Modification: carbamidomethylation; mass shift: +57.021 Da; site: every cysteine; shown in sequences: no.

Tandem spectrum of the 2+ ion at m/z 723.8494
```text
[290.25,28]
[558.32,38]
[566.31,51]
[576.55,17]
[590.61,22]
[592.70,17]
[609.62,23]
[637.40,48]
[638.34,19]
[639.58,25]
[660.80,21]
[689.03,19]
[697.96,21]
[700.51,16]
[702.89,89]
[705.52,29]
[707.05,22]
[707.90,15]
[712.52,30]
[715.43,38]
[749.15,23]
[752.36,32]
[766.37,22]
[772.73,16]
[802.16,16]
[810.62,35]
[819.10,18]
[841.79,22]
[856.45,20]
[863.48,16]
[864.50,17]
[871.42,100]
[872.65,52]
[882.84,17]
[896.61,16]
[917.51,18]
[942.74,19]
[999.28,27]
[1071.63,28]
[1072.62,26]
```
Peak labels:
y2 +DR: 290.25
y4 +FE: 566.31
y5 +A: 637.40
y7 +FS: 871.42
y9 +SL: 1071.63
b7: 810.62
b5-H2O: 558.32
b6-H2O: 705.52
b8-H2O: 863.48
y5 isotope: 638.34
Candidates, best first:
1. DLFSLFSAFEDR, 99%
Modified residues: none | Molecular formula: C67H95N15O21 | Theoretical neutral mass: 1445.6827 Da | Backbone bonds with an ion: 5 of 11 | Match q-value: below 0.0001 | Order taken from the database: D1-F3, S4-L5, F6-S7, F9-E10, D11-R12

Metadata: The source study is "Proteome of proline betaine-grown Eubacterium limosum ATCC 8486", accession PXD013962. Sample from Eubacterium limosum. Experimental condition: strain: ATCC 8486; material: cells; medium: defined medium with 50 mM proline betaine; treatment: growth substrate proline betaine. The enzyme used for digestion was trypsin. Analysis was carried out on Orbitrap Fusion. Expect fragment mass errors of up to 0.5 m/z.